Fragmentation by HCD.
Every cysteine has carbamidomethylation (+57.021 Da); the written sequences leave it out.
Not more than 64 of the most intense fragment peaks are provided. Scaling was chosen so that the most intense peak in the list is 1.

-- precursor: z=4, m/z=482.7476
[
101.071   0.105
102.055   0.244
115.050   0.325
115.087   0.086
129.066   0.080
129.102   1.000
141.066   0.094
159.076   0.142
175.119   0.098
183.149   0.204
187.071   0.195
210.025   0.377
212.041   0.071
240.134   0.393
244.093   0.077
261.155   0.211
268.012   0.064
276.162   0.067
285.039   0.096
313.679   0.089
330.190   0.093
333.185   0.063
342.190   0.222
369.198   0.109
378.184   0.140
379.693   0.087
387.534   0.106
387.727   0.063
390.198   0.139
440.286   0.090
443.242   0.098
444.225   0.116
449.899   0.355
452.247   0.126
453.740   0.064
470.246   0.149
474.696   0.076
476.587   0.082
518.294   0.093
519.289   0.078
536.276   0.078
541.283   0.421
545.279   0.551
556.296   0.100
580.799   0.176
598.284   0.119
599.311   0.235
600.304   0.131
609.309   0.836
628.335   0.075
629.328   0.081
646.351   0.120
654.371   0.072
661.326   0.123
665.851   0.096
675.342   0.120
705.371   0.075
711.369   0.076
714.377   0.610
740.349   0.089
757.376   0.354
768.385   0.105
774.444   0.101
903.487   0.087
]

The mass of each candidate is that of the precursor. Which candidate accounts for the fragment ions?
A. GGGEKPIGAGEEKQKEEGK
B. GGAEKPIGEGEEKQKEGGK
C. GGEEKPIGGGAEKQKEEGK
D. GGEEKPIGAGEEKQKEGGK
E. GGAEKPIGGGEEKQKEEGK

Which one? D, GGEEKPIGAGEEKQKEGGK.

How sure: confident, 99%
Fragment ions: y3 = 261.16; y4 = 390.20; y5 = 518.29; y6 = 646.35; y7 = 774.44; y7²⁺ = 387.73; y8 = 903.49; y8²⁺ = 452.25; y10²⁺ = 545.28; y11²⁺ = 580.80; y11³⁺ = 387.53; y12²⁺ = 609.31; y13²⁺ = 665.85; y14²⁺ = 714.38; y14³⁺ = 476.59; y15³⁺ = 519.29; b2 = 115.05; b3 = 244.09; b6 = 598.28; b7 = 711.37; b8 = 768.39; y1-H2O = 129.10; y6-H2O = 628.34; y6-NH3 = 629.33; y8-H2O²⁺ = 443.24; y10-H2O²⁺ = 536.28; y12-H2O²⁺ = 600.30; y14-H2O²⁺ = 705.37; int GA = 129.07; int GE-CO = 159.08; int GE = 187.07; Imm-Q = 101.07; Imm-E = 102.06